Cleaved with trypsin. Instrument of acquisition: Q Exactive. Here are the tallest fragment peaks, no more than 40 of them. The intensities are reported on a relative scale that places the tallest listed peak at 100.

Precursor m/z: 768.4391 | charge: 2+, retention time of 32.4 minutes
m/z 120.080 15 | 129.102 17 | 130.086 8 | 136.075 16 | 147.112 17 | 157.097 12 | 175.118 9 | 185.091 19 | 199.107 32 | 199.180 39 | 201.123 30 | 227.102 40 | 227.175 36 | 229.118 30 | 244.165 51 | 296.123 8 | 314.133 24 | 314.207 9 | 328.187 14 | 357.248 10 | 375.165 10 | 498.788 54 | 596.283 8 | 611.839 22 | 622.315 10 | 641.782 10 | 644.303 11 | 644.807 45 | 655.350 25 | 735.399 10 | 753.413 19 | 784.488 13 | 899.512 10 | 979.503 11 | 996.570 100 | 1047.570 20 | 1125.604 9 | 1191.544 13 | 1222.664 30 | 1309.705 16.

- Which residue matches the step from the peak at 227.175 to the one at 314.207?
  The step is 87.032; serine (S) has residue mass 87.032 and matches it.

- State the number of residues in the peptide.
  The peptide is 15 residues long.

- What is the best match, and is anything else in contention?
  LLSPEPDGGLTVLPK
Confidence in the match: 99%

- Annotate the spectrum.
  - y1-18, 129.10
- y1-17, 130.09
- y1, 147.11
- int. SP-28, 157.10
- int. SP, 185.09
- int. PE-28, 199.11
- a2, 199.18
- int. LS, 201.12
- int. PE, 227.10
- b2, 227.18
- y2, 244.17
- int. SPE-18, 296.12
- int. SPE, 314.13
- b3, 314.21
- y3, 357.25
- y10^2+, 498.79
- y12^2+, 611.84
- y13^2+, 655.35
- y8, 784.49
- y9, 899.51
- b10, 979.50
- y10, 996.57
- y11, 1125.60
- y12, 1222.66
- y13, 1309.71

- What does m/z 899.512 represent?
  At m/z 899.512 the ion is y9, which denotes the last 9 residues (DGGLTVLPK), charge 1+.